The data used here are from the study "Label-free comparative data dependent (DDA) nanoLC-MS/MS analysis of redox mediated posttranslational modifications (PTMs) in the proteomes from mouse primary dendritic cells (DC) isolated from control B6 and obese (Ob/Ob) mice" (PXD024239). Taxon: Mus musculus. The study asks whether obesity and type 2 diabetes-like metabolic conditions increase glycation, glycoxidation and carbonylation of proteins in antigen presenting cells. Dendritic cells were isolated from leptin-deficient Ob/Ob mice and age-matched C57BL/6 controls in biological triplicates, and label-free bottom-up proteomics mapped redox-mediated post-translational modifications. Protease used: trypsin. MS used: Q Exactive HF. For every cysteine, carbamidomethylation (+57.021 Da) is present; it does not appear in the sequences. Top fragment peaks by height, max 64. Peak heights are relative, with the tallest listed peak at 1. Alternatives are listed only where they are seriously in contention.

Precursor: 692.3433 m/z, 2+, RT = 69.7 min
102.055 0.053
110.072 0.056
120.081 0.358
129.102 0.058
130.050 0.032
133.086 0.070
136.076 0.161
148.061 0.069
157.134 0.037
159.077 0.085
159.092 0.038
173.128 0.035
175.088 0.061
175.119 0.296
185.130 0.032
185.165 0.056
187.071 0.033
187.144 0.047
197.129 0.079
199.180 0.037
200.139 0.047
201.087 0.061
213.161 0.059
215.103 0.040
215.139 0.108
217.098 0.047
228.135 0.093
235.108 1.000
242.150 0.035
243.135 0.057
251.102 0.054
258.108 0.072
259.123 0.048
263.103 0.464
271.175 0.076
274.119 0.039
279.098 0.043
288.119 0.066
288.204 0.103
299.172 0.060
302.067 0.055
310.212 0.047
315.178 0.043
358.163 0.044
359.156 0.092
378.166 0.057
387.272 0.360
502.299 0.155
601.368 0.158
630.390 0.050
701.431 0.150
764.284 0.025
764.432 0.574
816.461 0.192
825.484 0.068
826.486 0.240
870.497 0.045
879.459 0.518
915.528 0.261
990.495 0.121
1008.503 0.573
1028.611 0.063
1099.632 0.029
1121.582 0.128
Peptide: DFIEDYVDVLR
P(correct): 0.99
Mods: none | Formula: C63H94N14O21 | Precursor mass error: +0.2 ppm | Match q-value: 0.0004 | Protein: Bromodomain adjacent to zinc finger domain protein 1A (Baz1a, O88379) | Organism: Mus musculus | Observed mass: 1382.672 Da
Annotated peaks: 102.06: immonium E | 120.08: immonium F | 136.08: immonium Y | 175.12: y(1) | 185.17: internal-VL-CO | 213.16: internal-VL | 215.10: internal-VD | 215.14: internal-IE-CO | 235.11: a(2) | 243.14: internal-IE | 251.10: internal-DY-CO | 263.10: b(2) | 271.18: y(2)-NH3 | 279.10: internal-DY | 288.20: y(2) | 358.16: internal-IED | 378.17: internal-DYV | 387.27: y(3) | 502.30: y(4) | 601.37: y(5) | 764.43: y(6) | 879.46: y(7) | 990.50: y(8)-H2O | 1008.50: y(8) | 1121.58: y(9)